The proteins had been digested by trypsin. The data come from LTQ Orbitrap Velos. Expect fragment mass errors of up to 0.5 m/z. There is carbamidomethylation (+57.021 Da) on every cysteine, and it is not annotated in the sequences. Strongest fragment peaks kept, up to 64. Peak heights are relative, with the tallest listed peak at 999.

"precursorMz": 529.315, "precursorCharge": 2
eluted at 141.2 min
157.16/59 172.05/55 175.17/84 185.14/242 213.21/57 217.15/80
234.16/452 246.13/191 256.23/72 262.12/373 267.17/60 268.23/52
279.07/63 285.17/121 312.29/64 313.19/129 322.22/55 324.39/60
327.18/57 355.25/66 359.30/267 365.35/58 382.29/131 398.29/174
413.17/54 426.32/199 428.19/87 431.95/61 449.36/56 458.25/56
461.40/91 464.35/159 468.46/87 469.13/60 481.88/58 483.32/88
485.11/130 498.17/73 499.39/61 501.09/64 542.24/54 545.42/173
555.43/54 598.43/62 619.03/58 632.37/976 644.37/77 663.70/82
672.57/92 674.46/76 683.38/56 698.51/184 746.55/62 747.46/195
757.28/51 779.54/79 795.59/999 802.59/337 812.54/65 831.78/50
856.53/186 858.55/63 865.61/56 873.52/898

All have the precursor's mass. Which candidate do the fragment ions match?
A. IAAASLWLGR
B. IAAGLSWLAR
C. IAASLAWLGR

Answer: B
Matched b and y ions: 8 for A, 12 for B and 5 for C.

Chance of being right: 99%
Peak assignments:
175.17 → y1+
246.13 → y2+
359.30 → y3+
545.42 → y4+
632.37 → y5+
802.59 → y7+
873.52 → y8+
185.14 → b2+
256.23 → b3+
313.19 → b4+
426.32 → b5+
812.54 → b8+
856.53 → y8-NH3+
865.61 → b9-H2O+
285.17 → a4+
398.29 → a5+